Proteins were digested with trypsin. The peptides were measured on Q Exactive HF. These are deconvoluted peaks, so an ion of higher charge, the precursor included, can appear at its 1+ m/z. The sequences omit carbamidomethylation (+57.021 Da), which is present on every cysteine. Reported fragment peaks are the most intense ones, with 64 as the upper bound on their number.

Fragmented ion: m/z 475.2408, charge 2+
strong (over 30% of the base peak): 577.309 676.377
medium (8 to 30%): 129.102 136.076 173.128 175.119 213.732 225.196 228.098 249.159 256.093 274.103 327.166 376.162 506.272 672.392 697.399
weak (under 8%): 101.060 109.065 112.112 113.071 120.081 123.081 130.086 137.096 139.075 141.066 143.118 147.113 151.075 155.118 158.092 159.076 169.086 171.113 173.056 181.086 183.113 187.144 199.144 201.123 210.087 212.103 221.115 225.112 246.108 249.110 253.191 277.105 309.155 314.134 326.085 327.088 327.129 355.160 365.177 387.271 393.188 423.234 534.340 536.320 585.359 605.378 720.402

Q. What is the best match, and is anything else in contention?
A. DGTVALW[+31.9898]R
Conf.: very likely

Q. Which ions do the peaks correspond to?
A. {"internal GT-H2O": 141.066, "internal VA-CO": 143.118, "y1-NH3": 158.092, "internal GT": 159.076, "internal VA": 171.113, "b2": 173.056, "internal TV-CO": 173.128, "y1": 175.119, "internal TV-H2O": 183.113, "internal TV": 201.123, "a3": 246.108, "b3-H2O": 256.093, "b3": 274.103, "b4-H2O": 355.160, "y2-NH3": 376.162, "y2": 393.188, "y3": 506.272, "y4": 577.309, "y5": 676.377}

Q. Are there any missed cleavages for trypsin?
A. Zero.